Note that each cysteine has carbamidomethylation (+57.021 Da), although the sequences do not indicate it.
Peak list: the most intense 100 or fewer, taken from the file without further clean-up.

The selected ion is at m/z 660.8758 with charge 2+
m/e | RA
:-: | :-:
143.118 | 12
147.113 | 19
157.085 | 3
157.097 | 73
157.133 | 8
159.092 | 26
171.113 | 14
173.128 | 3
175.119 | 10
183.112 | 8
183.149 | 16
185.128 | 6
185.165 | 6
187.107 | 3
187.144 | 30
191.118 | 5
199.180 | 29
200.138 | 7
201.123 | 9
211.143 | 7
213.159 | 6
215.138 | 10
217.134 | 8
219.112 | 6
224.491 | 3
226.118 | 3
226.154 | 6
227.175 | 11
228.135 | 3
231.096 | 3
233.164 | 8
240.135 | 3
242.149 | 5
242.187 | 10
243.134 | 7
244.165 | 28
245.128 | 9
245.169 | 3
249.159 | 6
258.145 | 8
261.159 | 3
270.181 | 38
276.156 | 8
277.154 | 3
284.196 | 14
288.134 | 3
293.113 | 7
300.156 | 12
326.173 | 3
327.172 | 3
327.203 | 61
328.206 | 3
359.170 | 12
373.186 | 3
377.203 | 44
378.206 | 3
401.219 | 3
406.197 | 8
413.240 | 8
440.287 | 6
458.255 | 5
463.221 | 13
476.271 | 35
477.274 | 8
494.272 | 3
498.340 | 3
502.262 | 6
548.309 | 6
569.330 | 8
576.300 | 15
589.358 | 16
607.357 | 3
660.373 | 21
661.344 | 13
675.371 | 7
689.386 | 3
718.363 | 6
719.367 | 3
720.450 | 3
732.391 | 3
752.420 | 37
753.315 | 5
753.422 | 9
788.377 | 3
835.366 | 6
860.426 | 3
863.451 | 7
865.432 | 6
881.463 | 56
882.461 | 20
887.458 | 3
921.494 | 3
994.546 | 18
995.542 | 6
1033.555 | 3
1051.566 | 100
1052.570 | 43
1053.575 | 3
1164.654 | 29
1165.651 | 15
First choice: [Carbamyl]-LIGLEYIVTEK [high]
Mass error: +2.6 ppm
Share of listed intensity explained: 68%
Species: Arabidopsis thaliana
Measured neutral mass: 1319.737 Da
Identified fragments:
ion	m/z
y9+	1051.566
b1+	157.097
b3+	327.203
y7+	881.463
y3+	377.203
y9+ isotope	1052.570
b2+	270.181
y6+	752.420
y4+	476.271
y10+	1164.654
y7+ isotope	882.461
y1+	147.113
y8+	994.546
y5+	589.358
y10+ isotope	1165.651
internal IG	171.113
internal IGL	284.196
internal GLEY	463.221
internal IG-CO	143.118
internal GLE	300.156
internal LE-CO	215.138
a2+	242.187
y6+ isotope	753.422
internal VT	201.123
internal VT-H2O	183.112
y2+	276.156
internal LEY	406.197
internal IGLE	413.240
b5+	569.330
internal YIVT	477.274
y2-H2O+	258.145
y7-H2O+	863.451
internal LE	243.134
internal EY	293.113
y8+ isotope	995.542
internal YI-CO	249.159
internal IV-CO	185.165
b4+	440.287
internal IV	213.159
y3+ isotope	378.206
internal YI	277.154
y9+ 2nd isotope	1053.575
internal TE	231.096
internal VT-CO	173.128
b3+ isotope	328.206
b6+	732.391
y9-H2O+	1033.555

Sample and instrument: This one is from Arabidopsis thaliana. Digestion enzyme: trypsin. Instrument: Q Exactive HF; fragmentation: HCD.